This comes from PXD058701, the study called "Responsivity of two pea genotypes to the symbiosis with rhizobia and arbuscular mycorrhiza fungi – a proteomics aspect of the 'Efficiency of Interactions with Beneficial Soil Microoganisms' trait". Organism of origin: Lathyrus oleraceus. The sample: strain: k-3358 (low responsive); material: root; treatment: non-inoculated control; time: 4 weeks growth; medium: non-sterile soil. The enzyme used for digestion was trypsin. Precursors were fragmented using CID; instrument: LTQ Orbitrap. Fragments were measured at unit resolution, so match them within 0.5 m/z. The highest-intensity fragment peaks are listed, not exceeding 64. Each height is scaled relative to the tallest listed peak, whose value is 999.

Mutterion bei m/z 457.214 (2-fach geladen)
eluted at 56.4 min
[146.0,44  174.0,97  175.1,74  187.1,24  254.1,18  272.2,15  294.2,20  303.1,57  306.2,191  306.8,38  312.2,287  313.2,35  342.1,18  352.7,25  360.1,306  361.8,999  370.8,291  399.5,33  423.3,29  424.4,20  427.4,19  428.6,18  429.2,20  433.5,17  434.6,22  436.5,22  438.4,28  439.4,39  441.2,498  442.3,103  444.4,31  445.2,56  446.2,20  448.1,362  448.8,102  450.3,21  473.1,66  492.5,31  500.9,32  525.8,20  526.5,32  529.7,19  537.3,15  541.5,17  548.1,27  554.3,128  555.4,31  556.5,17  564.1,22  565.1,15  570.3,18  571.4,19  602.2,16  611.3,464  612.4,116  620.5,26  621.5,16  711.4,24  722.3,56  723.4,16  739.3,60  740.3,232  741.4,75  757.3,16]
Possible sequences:
1) (+42.01)-MEGIEHR, 99%
Matched intensity: 78% | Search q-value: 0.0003 | Neutral mass: 912.413 Da
Fragment matches:
[146.0,44(a1)  174.0,97(b1)  175.1,74(?)  187.1,24(?)  254.1,18(?)  272.2,15(?)  294.2,20(?)  303.1,57(b2)  306.2,191(y5^2)  306.8,38(?)  312.2,287(y2)  313.2,35(?)  342.1,18(?)  352.7,25(?)  360.1,306(b3)  361.8,999(y6-18^2)  370.8,291(y6^2)  399.5,33(?)  423.3,29(?)  424.4,20(?)  427.4,19(?)  428.6,18(?)  429.2,20(?)  433.5,17(?)  434.6,22(?)  436.5,22(?)  438.4,28(?)  439.4,39(?)  441.2,498(y3)  442.3,103(y3 13C)  444.4,31(?)  445.2,56(a4)  446.2,20(?)  448.1,362(precursor-18^2)  448.8,102(?)  450.3,21(?)  473.1,66(?)  492.5,31(?)  500.9,32(?)  525.8,20(?)  526.5,32(?)  529.7,19(?)  537.3,15(?)  541.5,17(?)  548.1,27(?)  554.3,128(y4)  555.4,31(y4 13C)  556.5,17(?)  564.1,22(?)  565.1,15(?)  570.3,18(?)  571.4,19(?)  602.2,16(?)  611.3,464(y5)  612.4,116(y5 13C)  620.5,26(?)  621.5,16(?)  711.4,24(?)  722.3,56(?)  723.4,16(?)  739.3,60(b6)  740.3,232(y6)  741.4,75(y6 13C)  757.3,16(?)]